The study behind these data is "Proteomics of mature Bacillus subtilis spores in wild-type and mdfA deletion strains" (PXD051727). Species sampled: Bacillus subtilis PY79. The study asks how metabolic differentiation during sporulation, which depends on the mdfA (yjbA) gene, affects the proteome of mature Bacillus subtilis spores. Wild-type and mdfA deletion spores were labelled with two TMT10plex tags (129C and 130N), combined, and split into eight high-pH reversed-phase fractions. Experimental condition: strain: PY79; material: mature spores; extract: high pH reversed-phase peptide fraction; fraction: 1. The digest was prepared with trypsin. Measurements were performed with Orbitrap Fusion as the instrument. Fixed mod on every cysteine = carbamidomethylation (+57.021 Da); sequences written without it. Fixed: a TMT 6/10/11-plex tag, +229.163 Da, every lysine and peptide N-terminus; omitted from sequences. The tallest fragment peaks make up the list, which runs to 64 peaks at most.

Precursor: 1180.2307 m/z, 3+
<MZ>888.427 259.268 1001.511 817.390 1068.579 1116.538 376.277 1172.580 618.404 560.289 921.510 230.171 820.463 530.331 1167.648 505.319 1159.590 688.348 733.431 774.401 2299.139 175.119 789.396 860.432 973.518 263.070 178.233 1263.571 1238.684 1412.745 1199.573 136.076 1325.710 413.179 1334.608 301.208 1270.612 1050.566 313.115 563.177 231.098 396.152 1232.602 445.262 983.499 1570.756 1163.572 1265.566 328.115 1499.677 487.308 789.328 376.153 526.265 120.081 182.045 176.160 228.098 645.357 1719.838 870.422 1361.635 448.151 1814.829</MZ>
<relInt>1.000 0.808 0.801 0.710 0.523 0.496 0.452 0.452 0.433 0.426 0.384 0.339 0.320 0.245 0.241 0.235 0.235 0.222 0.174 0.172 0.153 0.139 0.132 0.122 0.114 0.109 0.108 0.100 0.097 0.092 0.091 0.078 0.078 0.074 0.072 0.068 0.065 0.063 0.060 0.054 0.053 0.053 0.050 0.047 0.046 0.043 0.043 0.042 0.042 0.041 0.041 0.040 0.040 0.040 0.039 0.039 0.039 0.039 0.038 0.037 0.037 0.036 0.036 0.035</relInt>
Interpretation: AGSDQEAIDM(ox)ANDTEYGLSSAVFTSDLEK - high
Chemical formula: C144[13C]8H238N34[15N]2O58S
Matched intensity: 73%
Backbone bonds with an ion: 21 of 28
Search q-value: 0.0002
Peak identities: 376.277 = y1 | 505.319 = y2 | 618.404 = y3 | 733.431 = y4 | 820.463 = y5 | 921.510 = y6 | 1068.579 = y7 | 1167.648 = y8 | 1238.684 = y9 | 1325.710 = y10 | 1412.745 = y11 | 301.208 = b1 | 445.262 = b3 | 560.289 = b4 | 688.348 = b5 | 817.390 = b6 | 888.427 = b7 | 1001.511 = b8 | 1116.538 = b9 | 1263.571 = b10 | 1334.608 = b11 | 487.308 = y2-H2O | 1050.566 = y7-H2O | 870.422 = b7-H2O | 983.499 = b8-H2O | 1199.573 = b10-CH4SO | 1270.612 = b11-CH4SO | 1499.677 = b13-CH4SO | 789.396 = a6 | 860.432 = a7 | 973.518 = a8 | 231.098 = internal TE | 263.070 = internal DM(ox) | 376.153 = internal IDM(ox) | 448.151 = internal DM(ox)AN | 120.081 = imm(F) | 136.076 = imm(Y) | 230.171 = whole tag